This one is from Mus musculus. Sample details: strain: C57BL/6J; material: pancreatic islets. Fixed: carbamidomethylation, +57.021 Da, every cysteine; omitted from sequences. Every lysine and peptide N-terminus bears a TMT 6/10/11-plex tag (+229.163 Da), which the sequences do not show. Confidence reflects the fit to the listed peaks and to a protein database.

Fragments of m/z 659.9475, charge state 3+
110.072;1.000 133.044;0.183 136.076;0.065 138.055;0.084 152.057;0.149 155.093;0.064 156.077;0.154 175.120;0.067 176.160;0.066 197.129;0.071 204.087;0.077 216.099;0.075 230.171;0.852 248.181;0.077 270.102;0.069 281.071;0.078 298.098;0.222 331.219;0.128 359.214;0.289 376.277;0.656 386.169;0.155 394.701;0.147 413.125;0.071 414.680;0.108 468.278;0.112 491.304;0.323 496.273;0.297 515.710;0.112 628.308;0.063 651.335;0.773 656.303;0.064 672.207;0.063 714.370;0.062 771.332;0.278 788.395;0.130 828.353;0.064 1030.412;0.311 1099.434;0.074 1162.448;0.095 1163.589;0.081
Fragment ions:
y1 +K: 376.28
y2 +D: 491.30
y3 +C: 651.34
y4 +H: 788.40
y4^2: 394.70
b1 +E: 359.21
b2 +H: 496.27
b3 +C: 656.30
b4 +N(+0.98): 771.33
b4^2: 386.17
b5 +G: 828.35
b5^2: 414.68
b7 +SD: 1030.41
b7^2: 515.71
a1: 331.22
a2: 468.28
a3: 628.31
internal HC-28: 270.10
internal HC: 298.10
internal HCN(+0.98): 413.13
imm(H): 110.07
imm(C(cam)): 133.04
cleaved tag: 230.17
Call: EHCN(+0.98)GSDCHCDK (almost certain)
Modifications: deamidation on N4 | Chemical formula: C71[13C]8H122N22[15N]2O29S3 | Error: +1.3 ppm | Matched intensity: 82% | Bond coverage: 10 of 11 | Organism: Mus musculus | Order not shown by the fragments: S6-D7